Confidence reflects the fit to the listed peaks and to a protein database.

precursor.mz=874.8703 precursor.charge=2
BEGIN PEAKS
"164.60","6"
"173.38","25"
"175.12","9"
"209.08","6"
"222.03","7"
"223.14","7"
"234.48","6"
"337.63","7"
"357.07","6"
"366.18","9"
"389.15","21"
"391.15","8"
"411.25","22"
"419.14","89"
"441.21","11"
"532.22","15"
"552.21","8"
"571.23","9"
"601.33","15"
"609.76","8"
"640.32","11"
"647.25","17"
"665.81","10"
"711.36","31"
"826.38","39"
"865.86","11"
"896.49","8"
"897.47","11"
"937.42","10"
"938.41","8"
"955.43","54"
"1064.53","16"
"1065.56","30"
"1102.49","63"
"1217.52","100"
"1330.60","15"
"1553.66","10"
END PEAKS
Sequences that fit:
#1 (-17.03)-QFC(+57.02)IDFEDANDHVR, 99%
PTMs: cyclisation to pyroglutamate on the N-terminus and carbamidomethylation on C3
Formula: C75H105N21O26S
Calculated mass: 1747.7260 Da
Mass error: +0.0 ppm
Bond coverage: 9 of 13
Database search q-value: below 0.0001
Protein: Uncharacterized protein (FEAC_07690, A0A0D8FVN7)
Location: 37-50
Organism: Ferrimicrobium acidiphilum
Observed mass: 1747.726 Da
What each peak is: 175.12 is y1, 389.15 is int C(+57.02)ID, 391.15 is a3, 411.25 is y3, 419.14 is b3, 532.22 is b4, 640.32 is y5, 647.25 is b5, 665.81 is y11++, 711.36 is y6, 826.38 is y7, 865.86 is parent-H2O++, 937.42 is y8-H2O, 938.41 is y8-NH3, 955.43 is y8, 1102.49 is y9, 1217.52 is y10, 1330.60 is y11

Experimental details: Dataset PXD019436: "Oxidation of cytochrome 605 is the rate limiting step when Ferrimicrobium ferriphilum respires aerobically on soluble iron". Species of origin: Ferrimicrobium acidiphilum DSM 19497. Recorded for this sample: strain: DSM 19497; material: cells. The peptides result from digestion with trypsin. Precursors were fragmented using HCD; instrument: Orbitrap Fusion.